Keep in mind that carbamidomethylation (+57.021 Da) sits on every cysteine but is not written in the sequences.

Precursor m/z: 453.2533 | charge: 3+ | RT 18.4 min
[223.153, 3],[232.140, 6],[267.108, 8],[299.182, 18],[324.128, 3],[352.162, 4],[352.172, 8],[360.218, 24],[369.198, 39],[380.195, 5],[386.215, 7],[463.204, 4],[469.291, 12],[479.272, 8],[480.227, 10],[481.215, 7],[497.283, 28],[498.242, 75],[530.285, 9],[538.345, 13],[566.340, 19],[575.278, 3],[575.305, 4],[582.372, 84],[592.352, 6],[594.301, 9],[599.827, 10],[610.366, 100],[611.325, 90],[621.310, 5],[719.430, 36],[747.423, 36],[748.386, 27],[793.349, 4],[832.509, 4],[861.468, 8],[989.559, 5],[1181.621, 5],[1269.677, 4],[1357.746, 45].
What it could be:
* AARPTLHLEHGR, probability 99%
Mods: none
Formula: C58H96N22O16
Monoisotopic mass: 1356.7375 Da
Precursor error: +0.4 ppm
Share of listed intensity explained: 87%
Backbone bonds with an ion: 7 of 11
Protein: Cell division ATP-binding protein FtsE (ftsE, A0A0H3CBQ9)
Residues: 216-227
Protein's organism: Caulobacter vibrioides
Residues the ladder does not order: A1-R3, P4-T5, G11-R12
Assignments: [(232.140, "y2+"), (369.198, "y3+"), (498.242, "y4+"), (611.325, "y5+"), (748.386, "y6+"), (861.468, "y7+"), (530.285, "y9++"), (299.182, "b3+"), (497.283, "b5+"), (610.366, "b6+"), (747.423, "b7+"), (989.559, "b9+"), (352.172, "y3-NH3+"), (480.227, "y4-H2O+"), (481.215, "y4-NH3+"), (594.301, "y5-NH3+"), (599.827, "y10-NH3++"), (1269.677, "y11-NH3+"), (479.272, "b5-H2O+"), (592.352, "b6-H2O+"), (469.291, "a5+"), (582.372, "a6+"), (719.430, "a7+"), (1357.746, "precursor+"), (267.108, "internal-EH"), (324.128, "internal-EHG"), (380.195, "internal-HLE")]

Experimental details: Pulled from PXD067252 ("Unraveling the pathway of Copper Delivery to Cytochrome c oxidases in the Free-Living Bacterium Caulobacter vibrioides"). The analysed material came from Caulobacter vibrioides NA1000. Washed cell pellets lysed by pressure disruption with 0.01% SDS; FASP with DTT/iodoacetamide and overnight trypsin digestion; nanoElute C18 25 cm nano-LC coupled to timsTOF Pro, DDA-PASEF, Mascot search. Sample conditions: strain: NA1000; material: whole cells. Digested with trypsin. Recorded on timsTOF Pro.